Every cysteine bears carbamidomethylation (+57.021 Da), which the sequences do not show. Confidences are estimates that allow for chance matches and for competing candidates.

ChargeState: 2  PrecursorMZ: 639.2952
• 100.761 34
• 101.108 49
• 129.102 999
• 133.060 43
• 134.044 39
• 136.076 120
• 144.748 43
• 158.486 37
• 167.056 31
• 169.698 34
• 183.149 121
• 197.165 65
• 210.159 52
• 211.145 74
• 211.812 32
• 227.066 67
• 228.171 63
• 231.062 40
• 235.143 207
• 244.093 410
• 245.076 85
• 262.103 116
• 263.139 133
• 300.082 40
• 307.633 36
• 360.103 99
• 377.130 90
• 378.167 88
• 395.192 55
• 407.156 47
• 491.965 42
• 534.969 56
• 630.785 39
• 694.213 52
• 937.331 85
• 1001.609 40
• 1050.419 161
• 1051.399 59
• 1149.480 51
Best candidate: KVIDKTGGDDDD
Certainty: highly likely
Modified residues: none; Chemical formula: C51H84N14O24; Calculated mass: 1276.5783 Da; Mass error: -1.9 ppm; Intensity explained: 18%; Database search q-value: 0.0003
Assignments:
• 100.761 34 unassigned
• 101.108 49 a_1
• 129.102 999 unassigned
• 133.060 43 unassigned
• 134.044 39 y_1
• 136.076 120 unassigned
• 144.748 43 unassigned
• 158.486 37 unassigned
• 167.056 31 unassigned
• 169.698 34 unassigned
• 183.149 121 unassigned
• 197.165 65 unassigned
• 210.159 52 b_2-H2O
• 211.145 74 b_2-NH3
• 211.812 32 unassigned
• 227.066 67 unassigned
• 228.171 63 b_2
• 231.062 40 y_2-H2O
• 235.143 207 unassigned
• 244.093 410 unassigned
• 245.076 85 unassigned
• 262.103 116 unassigned
• 263.139 133 unassigned
• 300.082 40 unassigned
• 307.633 36 unassigned
• 360.103 99 unassigned
• 377.130 90 unassigned
• 378.167 88 unassigned
• 395.192 55 unassigned
• 407.156 47 unassigned
• 491.965 42 unassigned
• 534.969 56 unassigned
• 630.785 39 prec-NH3++
• 694.213 52 y_7
• 937.331 85 y_9
• 1001.609 40 unassigned
• 1050.419 161 y_10
• 1051.399 59 unassigned
• 1149.480 51 y_11

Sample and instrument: The sample was sourced from Salmo salar. The sample: material: blood serum. Enzyme: trypsin. Fragmentation: HCD; instrument: Q Exactive.